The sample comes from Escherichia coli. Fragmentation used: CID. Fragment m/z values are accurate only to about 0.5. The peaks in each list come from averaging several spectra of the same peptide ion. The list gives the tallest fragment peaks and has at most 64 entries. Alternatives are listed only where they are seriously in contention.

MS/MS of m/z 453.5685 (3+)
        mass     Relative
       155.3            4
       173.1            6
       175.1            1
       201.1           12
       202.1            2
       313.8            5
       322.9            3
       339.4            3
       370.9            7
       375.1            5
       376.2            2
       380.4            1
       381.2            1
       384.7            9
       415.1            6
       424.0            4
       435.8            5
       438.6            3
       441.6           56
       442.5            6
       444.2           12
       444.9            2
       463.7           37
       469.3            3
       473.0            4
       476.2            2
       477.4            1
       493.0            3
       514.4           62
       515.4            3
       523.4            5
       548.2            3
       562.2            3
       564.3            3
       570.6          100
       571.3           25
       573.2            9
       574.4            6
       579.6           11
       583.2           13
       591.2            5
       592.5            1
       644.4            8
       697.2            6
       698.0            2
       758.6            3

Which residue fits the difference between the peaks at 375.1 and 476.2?
It works out to 101.1, which fits threonine (T) (residue mass 101.0).

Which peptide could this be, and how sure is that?
AEITPANADTVTR
Certainty: very strong, 99%

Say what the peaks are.
b2 (201.1); y3 (375.1); b8^2+ (384.7); b4 (415.1); y9-H2O^2+ (463.7); y4 (476.2); y10-H2O^2+ (514.4); y10^2+ (523.4); y11-NH3^2+ or y11-H2O^2+ (571.3); y5-H2O (573.2); y11^2+ (579.6); b6 (583.2); y5 (591.2); y12^2+ (644.4); b7 (697.2)